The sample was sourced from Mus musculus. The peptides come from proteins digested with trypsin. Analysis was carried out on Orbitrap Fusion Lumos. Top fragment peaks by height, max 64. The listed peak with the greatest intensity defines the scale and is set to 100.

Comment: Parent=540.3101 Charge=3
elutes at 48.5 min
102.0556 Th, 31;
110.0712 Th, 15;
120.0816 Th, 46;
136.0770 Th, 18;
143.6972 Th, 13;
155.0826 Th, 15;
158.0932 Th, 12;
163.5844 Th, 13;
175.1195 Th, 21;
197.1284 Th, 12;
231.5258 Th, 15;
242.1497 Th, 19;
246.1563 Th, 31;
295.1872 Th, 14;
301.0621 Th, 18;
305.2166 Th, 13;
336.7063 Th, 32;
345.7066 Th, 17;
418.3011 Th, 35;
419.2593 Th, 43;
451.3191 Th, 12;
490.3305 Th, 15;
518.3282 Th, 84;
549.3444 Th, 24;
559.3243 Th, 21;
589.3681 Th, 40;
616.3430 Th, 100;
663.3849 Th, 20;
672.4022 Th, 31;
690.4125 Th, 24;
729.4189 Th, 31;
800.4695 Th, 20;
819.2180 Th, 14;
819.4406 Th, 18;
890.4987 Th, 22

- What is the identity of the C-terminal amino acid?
  R, arginine.

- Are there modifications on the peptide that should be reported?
  Yep: a TMTpro tag on the N-terminus.

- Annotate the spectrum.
  y1 = 175.1195, y2 = 246.1563, y5 = 559.3243, y6 = 616.3430, y7 = 729.4189, y8 = 800.4695, b1 = 419.2593, b2 = 518.3282, b3 = 589.3681, b4 = 690.4125, b5 = 819.4406, b6 = 890.4987, y1-NH3 = 158.0932, b4-H2O = 672.4022, a2 = 490.3305, int(ALG) = 242.1497, imm(E) = 102.0556, intact tag = 305.2166

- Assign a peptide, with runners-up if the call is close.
  [TMTpro]-NVATEALGALEAR
Confidence in the match: high, 99%

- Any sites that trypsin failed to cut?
  No site was missed.

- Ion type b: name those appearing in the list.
  b1, b2, b3, b4, b5 and b6.

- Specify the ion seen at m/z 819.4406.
  The peak at m/z 819.4406 is b5: the first 5 residues (NVATE), charge 1+.